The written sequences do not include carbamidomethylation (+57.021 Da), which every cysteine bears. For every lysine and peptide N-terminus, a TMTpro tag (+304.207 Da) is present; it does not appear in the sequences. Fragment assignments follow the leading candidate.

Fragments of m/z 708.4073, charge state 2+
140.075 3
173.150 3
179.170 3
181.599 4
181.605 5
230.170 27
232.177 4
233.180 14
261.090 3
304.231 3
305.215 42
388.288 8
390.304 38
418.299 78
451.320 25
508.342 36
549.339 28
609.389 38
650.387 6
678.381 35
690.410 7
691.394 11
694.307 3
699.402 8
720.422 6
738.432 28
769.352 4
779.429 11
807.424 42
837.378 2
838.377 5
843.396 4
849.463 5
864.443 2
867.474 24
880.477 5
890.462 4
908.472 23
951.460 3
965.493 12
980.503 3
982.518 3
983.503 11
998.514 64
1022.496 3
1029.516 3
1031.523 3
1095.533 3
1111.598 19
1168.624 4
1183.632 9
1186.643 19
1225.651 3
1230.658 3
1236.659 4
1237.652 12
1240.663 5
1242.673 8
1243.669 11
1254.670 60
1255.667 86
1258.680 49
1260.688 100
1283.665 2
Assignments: internal ME = 261.09 | cleaved tag = 305.22 | a1 = 390.30 | b1 = 418.30 | y1 = 451.32 | y2 = 508.34 | b2 = 549.34 | y3 = 609.39 | a3 = 650.39 | b3 = 678.38 | precursor-H2O²⁺ = 699.40 | y4-H2O = 720.42 | y4 = 738.43 | a4 = 779.43 | b4 = 807.42 | y5-H2O = 849.46 | y5 = 867.47 | a5 = 880.48 | b5-H2O = 890.46 | b5 = 908.47 | b6 = 965.49 | y6-H2O = 980.50 | y6 = 998.51
Match: IMEETGK
Estimated probability: 0.99
Runners-up: none close
PTMs: only the fixed ones
Theoretical neutral mass: 1414.7987 Da
Error: +1.0 ppm
Protein's organism: Mus musculus
Precursor neutral mass: 1414.800 Da
Residues whose order the peaks leave open: none

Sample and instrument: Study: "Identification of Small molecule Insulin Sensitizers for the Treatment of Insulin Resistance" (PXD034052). Source organism: Mus musculus. Conditions of this sample: multiplex: pooled TMTpro-16plex channels of mixed experimental conditions. The enzyme used for digestion was trypsin. Setup: Orbitrap Eclipse, HCD.